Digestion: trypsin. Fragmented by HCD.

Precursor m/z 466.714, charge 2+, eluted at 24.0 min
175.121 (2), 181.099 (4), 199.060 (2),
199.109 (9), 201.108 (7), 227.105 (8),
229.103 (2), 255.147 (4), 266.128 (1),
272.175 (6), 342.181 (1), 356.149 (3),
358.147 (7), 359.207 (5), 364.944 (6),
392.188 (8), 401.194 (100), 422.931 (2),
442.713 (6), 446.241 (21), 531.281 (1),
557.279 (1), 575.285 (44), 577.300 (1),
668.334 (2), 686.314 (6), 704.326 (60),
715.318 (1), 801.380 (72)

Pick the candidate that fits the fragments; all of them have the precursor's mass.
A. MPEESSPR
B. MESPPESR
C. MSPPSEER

A - MPEESSPR. b and y ions matched in the spectrum: 10 for A, 3 for B and 3 for C.

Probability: 0.99
Assigned peaks:
y1	175.121
internal PE-CO	199.109
a2	201.108
internal PE	227.105
b2	229.103
y2-NH3	255.147
y2	272.175
y3-NH3	342.181
internal PEE	356.149
b3	358.147
y3	359.207
y7-H2O^2+	392.188
y7^2+	401.194
y4	446.241
y5-H2O	557.279
y5	575.285
y6-H2O	686.314
y6	704.326
y7	801.380